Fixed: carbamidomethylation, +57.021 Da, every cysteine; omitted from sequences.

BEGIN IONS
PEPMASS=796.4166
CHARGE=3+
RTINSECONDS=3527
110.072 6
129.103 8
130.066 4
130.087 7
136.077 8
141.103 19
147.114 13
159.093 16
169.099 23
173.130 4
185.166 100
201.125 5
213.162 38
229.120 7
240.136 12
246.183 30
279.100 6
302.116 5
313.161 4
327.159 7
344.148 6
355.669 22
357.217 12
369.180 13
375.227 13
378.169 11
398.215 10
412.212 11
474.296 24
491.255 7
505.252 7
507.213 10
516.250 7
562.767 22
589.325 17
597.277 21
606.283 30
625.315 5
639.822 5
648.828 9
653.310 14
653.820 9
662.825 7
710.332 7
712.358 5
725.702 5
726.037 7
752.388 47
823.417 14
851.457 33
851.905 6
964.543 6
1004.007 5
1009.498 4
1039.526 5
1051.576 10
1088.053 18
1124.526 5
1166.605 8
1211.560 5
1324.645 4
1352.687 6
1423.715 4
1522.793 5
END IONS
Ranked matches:
#1 VLPAAEFHGLWDSLVYDVEVK 99%
Mods: none | Theoretical neutral mass: 2386.2209 Da | Precursor error: +3.0 ppm | Matched intensity: 73% | Backbone bonds with an ion: 15 of 20 | From protein: Pachytene checkpoint protein 2 homolog (TRIP13, Q15645) | Observed mass: 2386.228 Da
Matched peaks: 147.114 = y1, 246.183 = y2, 375.227 = y3, 474.296 = y4, 589.325 = y5, 752.388 = y6, 851.457 = y7, 964.543 = y8, 1051.576 = y9, 1166.605 = y10, 1352.687 = y11, 1522.793 = y13, 1004.007 = y17^2, 1039.526 = y18^2, 1088.053 = y19^2, 725.702 = y19^3, 213.162 = b2, 1423.715 = b13, 712.358 = b13^2, 129.103 = y1-18, 130.087 = y1-17, 357.217 = y3-18, 185.166 = a2, 141.103 = internal PA-28, 169.099 = internal PA, 173.130 = internal SL-28, 201.125 = internal SL, 229.120 = internal VE, 240.136 = internal PAA, 279.100 = internal YD, 302.116 = internal WD, 344.148 = internal DVE, 369.180 = internal PAAE, 378.169 = internal VYD, 491.255 = internal LVYD, 507.213 = internal YDVE, 516.250 = internal PAAEF, 653.310 = internal PAAEFH, 110.072 = imm H, 136.077 = imm Y, 159.093 = imm W, 726.037 = y19^3 isotope

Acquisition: The analysed material came from Homo sapiens. How were the ions fragmented? By HCD.